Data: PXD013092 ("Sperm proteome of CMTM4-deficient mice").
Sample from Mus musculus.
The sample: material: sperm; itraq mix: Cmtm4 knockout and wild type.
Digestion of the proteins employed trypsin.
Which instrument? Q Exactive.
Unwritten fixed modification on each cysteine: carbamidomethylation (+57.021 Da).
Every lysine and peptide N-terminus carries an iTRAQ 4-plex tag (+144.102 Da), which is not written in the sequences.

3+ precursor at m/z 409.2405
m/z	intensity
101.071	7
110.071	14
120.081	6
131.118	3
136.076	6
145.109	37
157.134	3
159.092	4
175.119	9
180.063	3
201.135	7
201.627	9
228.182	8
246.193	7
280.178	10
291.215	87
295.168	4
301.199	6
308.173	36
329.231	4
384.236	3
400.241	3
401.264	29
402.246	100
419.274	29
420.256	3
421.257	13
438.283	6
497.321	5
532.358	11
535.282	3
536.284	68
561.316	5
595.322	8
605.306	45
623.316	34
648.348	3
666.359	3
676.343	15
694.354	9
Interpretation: YLDSALQK [firm]
Molecular formula: C50[13C]6H92N12[15N]2O16; Bonds covered: 7 of 7; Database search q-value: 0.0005; Protein match: Chloride intracellular channel protein 3 (Clic3, Q9D7P7); Order taken from the database: none
Ion assignments: {"402.246": "y2-NH3", "291.215": "y1", "536.284": "b3", "605.306": "b4-H2O", "145.109": "tag ion", "308.173": "b1", "623.316": "b4", "401.264": "y2-H2O", "419.274": "y2", "676.343": "b5-H2O", "421.257": "b2", "532.358": "y3", "280.178": "a1", "694.354": "b5", "201.627": "y2-NH3²⁺", "595.322": "a4", "101.071": "Imm-Q", "136.076": "Imm-Y", "666.359": "a5"}